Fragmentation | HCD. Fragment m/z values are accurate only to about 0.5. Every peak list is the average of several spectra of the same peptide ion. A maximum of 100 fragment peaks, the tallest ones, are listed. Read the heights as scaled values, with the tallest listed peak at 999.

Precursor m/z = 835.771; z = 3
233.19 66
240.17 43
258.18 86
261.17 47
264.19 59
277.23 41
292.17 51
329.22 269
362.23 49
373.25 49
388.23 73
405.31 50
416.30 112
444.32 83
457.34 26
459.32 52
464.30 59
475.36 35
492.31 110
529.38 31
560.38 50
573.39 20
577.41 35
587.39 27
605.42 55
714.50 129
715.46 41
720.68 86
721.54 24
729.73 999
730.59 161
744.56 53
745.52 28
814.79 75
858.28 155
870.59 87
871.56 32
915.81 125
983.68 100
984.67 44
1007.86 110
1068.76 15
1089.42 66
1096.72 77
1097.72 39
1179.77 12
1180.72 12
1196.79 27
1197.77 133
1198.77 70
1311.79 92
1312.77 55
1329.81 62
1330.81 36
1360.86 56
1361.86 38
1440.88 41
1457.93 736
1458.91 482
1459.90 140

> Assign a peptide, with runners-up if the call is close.
AEQYLADSGIPYTIIRPGGLQDK - 0.99

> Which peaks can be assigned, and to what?
329.22 b3 | 373.25 y3-NH3 | 464.30 a4 | 475.36 b4-NH3 | 492.31 b4 | 560.38 y5 | 577.41 a5 | 587.39 b5-H2O | 605.42 b5 | 714.50 y7 | 715.46 y7 iso1 | 720.68 y13-H2O^2+ or y20-H2O^3+ | 729.73 y13^2+ | 814.79 y15^2+ | 858.28 y16^2+ | 870.59 y8 | 871.56 y8 iso1 | 915.81 y17^2+ | 983.68 y9 | 984.67 y9 iso1 | 1007.86 y19^2+ | 1089.42 y20^2+ | 1096.72 y10 | 1097.72 y10 iso1 | 1179.77 y11-H2O | 1197.77 y11 | 1198.77 y11 iso1 | 1360.86 y12 | 1361.86 y12 iso1 | 1440.88 y13-NH3 | 1457.93 y13 | 1458.91 y13 iso1

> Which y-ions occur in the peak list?
y5, y7, y8, y9, y10, y11, y12, y13, y15, y16, y17, y19 and y20.

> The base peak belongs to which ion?
m/z 729.73 represents y13^2+, namely the last 13 residues (PYTIIRPGGLQDK), charge 2+.